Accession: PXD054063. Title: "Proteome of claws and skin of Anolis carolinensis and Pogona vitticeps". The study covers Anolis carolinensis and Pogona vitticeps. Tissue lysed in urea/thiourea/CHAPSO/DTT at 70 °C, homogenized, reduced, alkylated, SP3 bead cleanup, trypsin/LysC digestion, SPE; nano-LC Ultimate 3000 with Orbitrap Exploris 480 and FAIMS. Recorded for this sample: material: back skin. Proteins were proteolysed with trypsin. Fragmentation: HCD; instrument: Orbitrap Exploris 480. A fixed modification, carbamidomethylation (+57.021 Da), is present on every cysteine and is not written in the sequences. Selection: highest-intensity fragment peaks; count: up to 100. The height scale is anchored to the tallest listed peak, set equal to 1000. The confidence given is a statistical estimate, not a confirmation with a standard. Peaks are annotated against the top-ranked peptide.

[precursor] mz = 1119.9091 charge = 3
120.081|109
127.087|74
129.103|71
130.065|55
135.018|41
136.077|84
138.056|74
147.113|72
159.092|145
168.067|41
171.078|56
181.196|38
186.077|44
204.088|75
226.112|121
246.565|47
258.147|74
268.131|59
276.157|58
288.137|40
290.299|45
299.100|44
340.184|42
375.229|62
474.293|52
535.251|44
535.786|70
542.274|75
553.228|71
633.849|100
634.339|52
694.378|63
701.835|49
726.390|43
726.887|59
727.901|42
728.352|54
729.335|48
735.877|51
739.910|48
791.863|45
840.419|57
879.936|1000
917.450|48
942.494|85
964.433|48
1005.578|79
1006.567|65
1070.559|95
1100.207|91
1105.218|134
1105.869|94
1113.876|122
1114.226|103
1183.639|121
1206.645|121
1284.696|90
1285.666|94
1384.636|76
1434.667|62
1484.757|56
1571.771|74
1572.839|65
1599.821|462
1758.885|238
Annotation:
| m/z | ion |
|---|---|
| 147.113 | y1 +K |
| 276.157 | y2 +E |
| 375.229 | y3 +V |
| 474.293 | y4 +V |
| 694.378 | y6 +GY |
| 1005.578 | y9 +PLT |
| 1206.645 | y12 +GGS |
| 1758.885 | y17 |
| 879.936 | y17++ |
| 942.494 | b9 |
| 1070.559 | b10 +Q |
| 535.786 | b10++ |
| 1183.639 | b11 +L |
| 1284.696 | b12 +T |
| 735.877 | b13++ +W |
| 1599.821 | b14 +E |
| 258.147 | y2-H2O |
| 633.849 | b12-H2O++ |
| 634.339 | b12-NH3++ |
| 726.887 | b13-H2O++ |
| 840.419 | b15-NH3++ |
| 129.103 | a2 |
| 1113.876 | parent-H2O+++ |
| 1114.226 | parent-NH3+++ |
| 288.137 | TW internal |
| 553.228 | PPEND internal |
| 136.077 | Y immonium |
| 159.092 | W immonium |
Peptide matches:
- VGDITRNSVQLTWEPPENDGGSPLTGYVVEK (strong, 90%)
PTMs: none
Precursor mass error: +15.8 ppm
Bonds covered: 13 of 30
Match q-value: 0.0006
Residues whose order the peaks leave open: V1-V9, P15-D19, G20-S22, P23-T25, G26-Y27